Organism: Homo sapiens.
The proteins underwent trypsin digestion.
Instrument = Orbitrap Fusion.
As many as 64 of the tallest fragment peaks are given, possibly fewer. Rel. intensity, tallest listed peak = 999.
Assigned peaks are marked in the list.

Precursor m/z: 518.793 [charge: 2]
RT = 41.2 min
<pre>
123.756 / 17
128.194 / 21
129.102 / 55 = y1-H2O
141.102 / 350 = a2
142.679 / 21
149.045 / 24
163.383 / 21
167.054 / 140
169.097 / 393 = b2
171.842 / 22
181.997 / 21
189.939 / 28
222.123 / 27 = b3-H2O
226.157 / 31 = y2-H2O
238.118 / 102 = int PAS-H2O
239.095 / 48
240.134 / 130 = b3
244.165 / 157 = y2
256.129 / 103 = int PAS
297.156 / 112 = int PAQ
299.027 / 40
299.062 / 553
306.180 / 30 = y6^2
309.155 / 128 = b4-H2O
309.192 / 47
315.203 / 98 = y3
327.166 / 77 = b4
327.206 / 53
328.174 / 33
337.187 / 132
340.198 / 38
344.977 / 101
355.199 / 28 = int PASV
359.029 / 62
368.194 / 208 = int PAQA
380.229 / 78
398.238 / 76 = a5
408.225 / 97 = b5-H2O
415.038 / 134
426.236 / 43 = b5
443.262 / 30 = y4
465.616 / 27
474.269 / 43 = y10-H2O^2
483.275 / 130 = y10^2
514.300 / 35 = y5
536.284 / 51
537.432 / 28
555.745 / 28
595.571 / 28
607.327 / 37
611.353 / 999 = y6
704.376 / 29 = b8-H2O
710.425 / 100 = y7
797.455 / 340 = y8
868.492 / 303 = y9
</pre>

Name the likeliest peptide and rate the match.
  APASVPAQAPK, probability 0.99